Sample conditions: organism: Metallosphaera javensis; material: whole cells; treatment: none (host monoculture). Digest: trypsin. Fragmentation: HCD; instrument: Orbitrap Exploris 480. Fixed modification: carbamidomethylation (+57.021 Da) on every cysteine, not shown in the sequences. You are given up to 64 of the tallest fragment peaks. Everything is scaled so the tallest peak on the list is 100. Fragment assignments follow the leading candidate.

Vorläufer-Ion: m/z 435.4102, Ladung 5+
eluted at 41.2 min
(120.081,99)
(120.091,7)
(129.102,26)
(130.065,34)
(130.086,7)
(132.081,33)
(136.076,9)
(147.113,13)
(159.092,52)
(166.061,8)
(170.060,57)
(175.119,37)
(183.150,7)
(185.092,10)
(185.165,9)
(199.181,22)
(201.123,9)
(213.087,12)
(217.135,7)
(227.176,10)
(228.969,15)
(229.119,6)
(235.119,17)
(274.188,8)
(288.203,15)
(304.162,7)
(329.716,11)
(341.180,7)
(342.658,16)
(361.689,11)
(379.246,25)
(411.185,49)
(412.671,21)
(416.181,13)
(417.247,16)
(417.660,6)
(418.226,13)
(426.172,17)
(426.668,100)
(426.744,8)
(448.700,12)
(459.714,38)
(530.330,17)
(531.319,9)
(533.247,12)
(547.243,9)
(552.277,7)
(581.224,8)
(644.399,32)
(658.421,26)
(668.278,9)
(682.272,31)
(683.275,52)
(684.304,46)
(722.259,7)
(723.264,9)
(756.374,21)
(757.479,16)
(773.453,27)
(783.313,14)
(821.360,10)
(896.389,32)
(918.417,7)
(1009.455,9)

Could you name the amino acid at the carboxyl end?
Residue: arginine (R).

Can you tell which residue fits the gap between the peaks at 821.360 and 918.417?
Delta = 97.057; match: proline (P) (residue mass 97.053).

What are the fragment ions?
y1 +R = 175.119, y2 +E = 304.162, y4 +EN = 547.243, y5 +H = 684.304, y5²⁺ = 342.658, y6 +H = 821.360, y6²⁺ = 411.185, y7 +P = 918.417, y7²⁺ = 459.714, y8²⁺ +F = 533.247, b2 +ID = 229.119, b9 = 896.389, b9²⁺ = 448.700, a2 = 201.123, immonium F = 120.081

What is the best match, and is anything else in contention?
IDIHGGGMDLVFPHHENER - 99%

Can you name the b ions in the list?
b2 and b9.